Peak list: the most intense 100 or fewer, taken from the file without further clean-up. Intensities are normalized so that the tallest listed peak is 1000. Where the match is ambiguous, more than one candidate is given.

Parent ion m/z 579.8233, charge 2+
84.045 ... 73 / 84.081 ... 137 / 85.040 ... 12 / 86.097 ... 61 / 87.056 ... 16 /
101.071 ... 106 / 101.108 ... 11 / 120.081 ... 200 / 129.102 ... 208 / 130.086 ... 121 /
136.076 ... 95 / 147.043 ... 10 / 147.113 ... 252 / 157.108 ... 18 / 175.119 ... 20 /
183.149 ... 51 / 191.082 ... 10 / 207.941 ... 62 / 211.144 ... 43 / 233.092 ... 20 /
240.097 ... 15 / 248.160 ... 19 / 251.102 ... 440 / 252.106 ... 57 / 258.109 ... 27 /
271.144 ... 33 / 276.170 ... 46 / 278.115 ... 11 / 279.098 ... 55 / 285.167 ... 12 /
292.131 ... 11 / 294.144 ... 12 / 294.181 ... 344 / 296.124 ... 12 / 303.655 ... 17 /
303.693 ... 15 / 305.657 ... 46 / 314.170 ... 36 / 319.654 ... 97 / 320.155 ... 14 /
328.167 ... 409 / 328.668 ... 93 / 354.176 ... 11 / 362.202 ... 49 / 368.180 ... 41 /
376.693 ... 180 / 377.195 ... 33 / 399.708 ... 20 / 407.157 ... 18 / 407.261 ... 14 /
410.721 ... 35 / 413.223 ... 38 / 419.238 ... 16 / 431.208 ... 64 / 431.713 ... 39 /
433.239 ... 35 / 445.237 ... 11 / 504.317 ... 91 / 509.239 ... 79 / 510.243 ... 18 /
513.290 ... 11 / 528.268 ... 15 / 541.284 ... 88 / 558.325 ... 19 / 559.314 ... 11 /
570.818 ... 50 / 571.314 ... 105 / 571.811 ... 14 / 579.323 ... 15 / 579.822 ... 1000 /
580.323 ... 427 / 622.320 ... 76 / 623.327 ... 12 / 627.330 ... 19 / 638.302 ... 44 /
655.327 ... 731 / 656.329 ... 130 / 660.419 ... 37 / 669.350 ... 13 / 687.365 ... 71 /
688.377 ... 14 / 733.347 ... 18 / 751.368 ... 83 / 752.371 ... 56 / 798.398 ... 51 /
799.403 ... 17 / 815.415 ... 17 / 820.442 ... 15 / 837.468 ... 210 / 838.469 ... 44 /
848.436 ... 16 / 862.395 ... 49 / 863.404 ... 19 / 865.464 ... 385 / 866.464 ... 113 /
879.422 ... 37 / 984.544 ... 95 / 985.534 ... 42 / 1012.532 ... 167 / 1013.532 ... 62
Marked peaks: 147.113 (y1 +K) | 294.181 (y2 +F) | 407.261 (y3 +L) | 504.317 (y4 +P) | 285.167 (b2 +RQ) | 413.223 (b3 +Q) | 541.284 (b4 +Q) | 271.144 (b4++) | 655.327 (b5 +N) | 328.167 (b5++) | 376.693 (b6++ +P) | 865.464 (b7 +L) | 433.239 (b7++) | 1012.532 (b8 +F) | 129.102 (y1-H2O) | 130.086 (y1-NH3) | 276.170 (y2-H2O) | 638.302 (b5-NH3) | 319.654 (b5-NH3++) | 368.180 (b6-NH3++) | 848.436 (b7-NH3) | 513.290 (a4) | 627.330 (a5) | 837.468 (a7) | 570.818 (parent-H2O++) | 571.314 (parent-NH3++) | 579.822 (parent++) | 183.149 (int(PL-CO)) | 211.144 (int(PL)) | 84.045 (imm. Q-NH3) | 84.081 (imm. K-NH3) | 86.097 (imm. L/I) | 87.056 (imm. N) | 101.071 (imm. Q) | 101.108 (imm. K) | 120.081 (imm. F) | 320.155 (b5-NH3++ iso1) | 328.668 (b5++ iso1) | 377.195 (b6++ iso1) | 571.811 (parent-NH3++ iso1) | 580.323 (parent++ iso1) | 656.329 (b5 iso1) | 838.469 (a7 iso1) | 866.464 (b7 iso1) | 1013.532 (b8 iso1)
Likeliest peptide: RQQQNPLFK [99%]
Formula: C51H83N17O14
Error: +1.3 ppm
Bond coverage: 7 of 8
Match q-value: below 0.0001
Looks chimeric with: DYQELM[Oxidation]NTK, 2+, precursor 579.26. Ions: 248.160 (y2) | 279.098 (b2) | 362.202 (y3) | 407.157 (b3) | 509.239 (y4) | 622.320 (y5) | 751.368 (y6) | 879.422 (y7)

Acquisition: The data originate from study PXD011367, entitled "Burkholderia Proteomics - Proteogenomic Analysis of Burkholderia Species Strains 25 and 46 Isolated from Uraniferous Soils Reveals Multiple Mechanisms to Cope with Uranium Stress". The sample is from Burkholderia sp. H5.7(2011). Protein cleavage by trypsin. The experiment used Q Exactive as its mass spectrometer.